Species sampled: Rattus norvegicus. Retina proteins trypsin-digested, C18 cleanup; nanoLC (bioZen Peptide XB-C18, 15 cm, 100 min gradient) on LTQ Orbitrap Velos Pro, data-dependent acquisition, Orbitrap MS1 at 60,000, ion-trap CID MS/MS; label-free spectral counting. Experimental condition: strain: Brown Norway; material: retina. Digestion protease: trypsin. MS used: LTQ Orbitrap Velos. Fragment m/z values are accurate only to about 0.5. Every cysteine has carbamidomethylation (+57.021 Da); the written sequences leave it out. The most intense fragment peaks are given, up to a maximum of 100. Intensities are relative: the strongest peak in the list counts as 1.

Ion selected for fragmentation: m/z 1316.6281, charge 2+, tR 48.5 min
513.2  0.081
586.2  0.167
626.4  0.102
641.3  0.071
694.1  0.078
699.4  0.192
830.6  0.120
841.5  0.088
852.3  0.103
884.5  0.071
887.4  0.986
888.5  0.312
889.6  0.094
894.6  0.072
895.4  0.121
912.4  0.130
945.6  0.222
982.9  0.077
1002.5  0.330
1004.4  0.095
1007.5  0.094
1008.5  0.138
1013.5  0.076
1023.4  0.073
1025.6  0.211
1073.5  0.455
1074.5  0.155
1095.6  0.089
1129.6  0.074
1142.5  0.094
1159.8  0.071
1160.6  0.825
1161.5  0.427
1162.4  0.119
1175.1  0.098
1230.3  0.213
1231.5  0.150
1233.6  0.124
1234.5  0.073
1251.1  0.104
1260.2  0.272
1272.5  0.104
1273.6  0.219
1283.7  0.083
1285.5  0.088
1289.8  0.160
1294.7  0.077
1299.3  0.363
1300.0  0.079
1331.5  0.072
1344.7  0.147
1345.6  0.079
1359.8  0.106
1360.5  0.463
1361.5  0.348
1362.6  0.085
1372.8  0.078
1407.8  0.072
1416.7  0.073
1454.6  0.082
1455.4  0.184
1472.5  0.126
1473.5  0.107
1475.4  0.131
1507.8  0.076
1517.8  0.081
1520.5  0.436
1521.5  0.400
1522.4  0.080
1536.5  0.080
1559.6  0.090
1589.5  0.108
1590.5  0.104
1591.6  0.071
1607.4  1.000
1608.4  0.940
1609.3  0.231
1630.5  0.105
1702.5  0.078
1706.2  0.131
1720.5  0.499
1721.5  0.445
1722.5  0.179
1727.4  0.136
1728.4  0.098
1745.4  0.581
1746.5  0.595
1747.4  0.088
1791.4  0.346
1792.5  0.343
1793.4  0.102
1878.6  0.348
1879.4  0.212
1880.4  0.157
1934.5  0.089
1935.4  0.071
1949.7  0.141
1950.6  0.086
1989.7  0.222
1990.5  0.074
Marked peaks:
y8	841.5
y14	1472.5
y15	1559.6
b7	830.6
b8	945.6
b9	1073.5
b10	1160.6
b12	1344.7
y10-H2O	1023.4
y14-H2O	1454.6
b4-NH3	513.2
b10-H2O	1142.5
b9 isotope	1074.5
b10 isotope	1161.5
b12 isotope	1345.6
y14 isotope	1473.5
Matches:
  YRLPSNVDQSALSCSLSADGMLTF | 80%
  anything else | 20%
Measured neutral mass: 2631.242 Da